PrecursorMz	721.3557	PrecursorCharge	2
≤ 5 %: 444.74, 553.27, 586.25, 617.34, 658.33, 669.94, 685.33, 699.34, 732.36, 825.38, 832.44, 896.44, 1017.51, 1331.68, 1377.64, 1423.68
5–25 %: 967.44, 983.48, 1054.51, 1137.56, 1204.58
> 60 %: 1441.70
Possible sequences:
- (pyro)-QLAEERDAATQAR	0.90
Modified residues: cyclisation to pyroglutamate on the N-terminus
Molecular formula: C58H96N20O23
Calculated monoisotopic mass: 1440.6957 Da
Bond coverage: 5 of 12
Taxon: Chlamydomonas reinhardtii
Observed mass: 1440.697 Da
Peak assignments: 444.74 [y8++] | 617.34 [y6] | 732.36 [y7] | 825.38 [b7] | 967.44 [b9] | 1017.51 [y9] | 1441.70 [precursor]

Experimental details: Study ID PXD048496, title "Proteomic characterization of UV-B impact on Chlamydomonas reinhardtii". Derived from Chlamydomonas reinhardtii. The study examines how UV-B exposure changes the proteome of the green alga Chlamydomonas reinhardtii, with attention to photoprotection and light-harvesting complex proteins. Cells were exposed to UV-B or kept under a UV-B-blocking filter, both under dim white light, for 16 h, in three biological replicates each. Conditions of this sample: material: cells, membrane-enriched pellet; treatment: UV-B; time: 16 h; medium: High Salt Medium. Proteolytic enzyme: trypsin. The measurements were made on Q Exactive HF.